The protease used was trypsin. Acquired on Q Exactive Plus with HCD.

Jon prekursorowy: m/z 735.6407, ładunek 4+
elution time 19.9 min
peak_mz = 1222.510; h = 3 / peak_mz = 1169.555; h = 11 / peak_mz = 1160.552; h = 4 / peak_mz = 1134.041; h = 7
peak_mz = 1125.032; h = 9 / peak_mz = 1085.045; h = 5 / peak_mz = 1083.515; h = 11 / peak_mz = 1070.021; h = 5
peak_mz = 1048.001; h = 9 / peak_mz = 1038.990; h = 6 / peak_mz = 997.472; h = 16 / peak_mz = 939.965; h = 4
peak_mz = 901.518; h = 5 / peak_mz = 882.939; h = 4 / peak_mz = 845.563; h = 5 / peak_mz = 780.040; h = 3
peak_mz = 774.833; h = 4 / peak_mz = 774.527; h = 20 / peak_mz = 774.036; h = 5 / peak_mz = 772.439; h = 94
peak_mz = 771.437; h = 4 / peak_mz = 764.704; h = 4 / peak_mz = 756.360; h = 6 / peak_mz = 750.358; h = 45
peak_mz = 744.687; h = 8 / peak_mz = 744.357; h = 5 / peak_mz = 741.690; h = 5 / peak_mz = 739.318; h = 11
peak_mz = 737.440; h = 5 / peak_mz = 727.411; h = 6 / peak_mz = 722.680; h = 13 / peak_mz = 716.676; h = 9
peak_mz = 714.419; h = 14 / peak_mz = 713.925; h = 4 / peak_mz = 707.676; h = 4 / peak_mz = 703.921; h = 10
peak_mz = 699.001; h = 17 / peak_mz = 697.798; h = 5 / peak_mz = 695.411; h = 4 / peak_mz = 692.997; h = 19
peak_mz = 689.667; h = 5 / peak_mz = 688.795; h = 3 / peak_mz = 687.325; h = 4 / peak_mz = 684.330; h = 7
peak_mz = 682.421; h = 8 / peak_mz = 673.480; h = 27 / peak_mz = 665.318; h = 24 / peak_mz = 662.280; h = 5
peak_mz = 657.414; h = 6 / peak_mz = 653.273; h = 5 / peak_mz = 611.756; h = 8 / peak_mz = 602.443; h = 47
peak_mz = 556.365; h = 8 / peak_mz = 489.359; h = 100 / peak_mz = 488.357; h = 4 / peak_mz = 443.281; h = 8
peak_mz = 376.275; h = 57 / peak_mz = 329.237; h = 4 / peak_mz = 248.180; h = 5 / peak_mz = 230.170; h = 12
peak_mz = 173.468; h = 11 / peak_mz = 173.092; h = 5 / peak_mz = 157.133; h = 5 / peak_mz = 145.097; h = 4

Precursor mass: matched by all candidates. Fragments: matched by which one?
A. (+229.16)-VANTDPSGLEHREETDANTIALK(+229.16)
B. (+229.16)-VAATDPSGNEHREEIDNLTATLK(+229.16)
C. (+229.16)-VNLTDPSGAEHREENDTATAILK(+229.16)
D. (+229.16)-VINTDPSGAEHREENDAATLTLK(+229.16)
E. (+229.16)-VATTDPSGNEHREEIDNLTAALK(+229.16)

Answer: C

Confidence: 0.99
Ions assigned:
y1 376.28
y2 489.36
y3 602.44
y4 673.48
y5 774.53
y6 845.56
b1 329.24
b2 443.28
b3 556.37
b4 657.41
b5 772.44
b14++ 882.94
b15++ 939.97
b16++ 997.47
b16+++ 665.32
b17++ 1048.00
b17+++ 699.00
b18++ 1083.52
b18+++ 722.68
b19++ 1134.04
b19+++ 756.36
b20++ 1169.56
b20+++ 780.04
b17-H2O++ 1038.99
b19-H2O++ 1125.03
b20-H2O++ 1160.55
internal TA-CO 145.10
internal TA 173.09
cleaved tag 230.17